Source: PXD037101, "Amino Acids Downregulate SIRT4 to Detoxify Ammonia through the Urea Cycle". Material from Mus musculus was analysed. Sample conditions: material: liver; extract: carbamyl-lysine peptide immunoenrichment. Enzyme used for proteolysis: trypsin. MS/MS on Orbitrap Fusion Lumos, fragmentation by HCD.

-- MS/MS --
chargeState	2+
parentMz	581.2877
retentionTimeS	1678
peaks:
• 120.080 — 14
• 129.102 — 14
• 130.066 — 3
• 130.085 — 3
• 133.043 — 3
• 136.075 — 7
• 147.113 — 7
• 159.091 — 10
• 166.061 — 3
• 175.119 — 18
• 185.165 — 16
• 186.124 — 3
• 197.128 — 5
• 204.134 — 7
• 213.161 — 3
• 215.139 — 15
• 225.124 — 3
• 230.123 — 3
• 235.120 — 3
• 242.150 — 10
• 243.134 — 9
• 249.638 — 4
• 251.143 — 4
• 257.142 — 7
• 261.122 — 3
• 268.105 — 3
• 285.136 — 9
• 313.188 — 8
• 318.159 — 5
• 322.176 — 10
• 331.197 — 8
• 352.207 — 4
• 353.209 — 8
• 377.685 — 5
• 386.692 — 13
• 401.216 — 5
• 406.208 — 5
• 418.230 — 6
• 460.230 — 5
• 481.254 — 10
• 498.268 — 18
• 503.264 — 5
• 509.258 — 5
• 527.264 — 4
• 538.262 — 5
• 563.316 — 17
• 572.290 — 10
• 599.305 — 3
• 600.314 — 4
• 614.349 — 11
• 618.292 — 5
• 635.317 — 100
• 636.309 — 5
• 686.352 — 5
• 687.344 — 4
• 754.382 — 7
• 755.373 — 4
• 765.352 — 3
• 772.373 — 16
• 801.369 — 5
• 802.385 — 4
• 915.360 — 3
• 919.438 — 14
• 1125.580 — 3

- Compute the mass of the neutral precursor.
  The neutral mass is 1160.561 Da, from (m/z − 1.00728) × 2.

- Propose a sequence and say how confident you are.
  ELFHPYAER - near certain

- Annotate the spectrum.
  y1 at 175.119, y4 at 538.262, y5 at 635.317, y5++ at 318.159, y6 at 772.373, y6++ at 386.692, y7 at 919.438, y7++ at 460.230, b2 at 243.134, b4 at 527.264, y4-NH3++ at 261.122, y5-NH3 at 618.292, y6-H2O++ at 377.685, b2-H2O at 225.124, b4-H2O at 509.258, a2 at 215.139, p-H2O++ at 572.290, internal HP at 235.120, internal FH-CO at 257.142, internal FH at 285.136, imm. F at 120.080, imm. Y at 136.075

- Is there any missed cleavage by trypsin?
  None were missed.

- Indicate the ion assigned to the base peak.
  The ion observed at m/z 635.317 is y5. It represents the last 5 residues (PYAER), charge 1+.

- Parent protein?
  Apolipoprotein A-V (Apoa5, Q8C7G5), residues 184 to 192.

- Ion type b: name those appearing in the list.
  b2 and b4.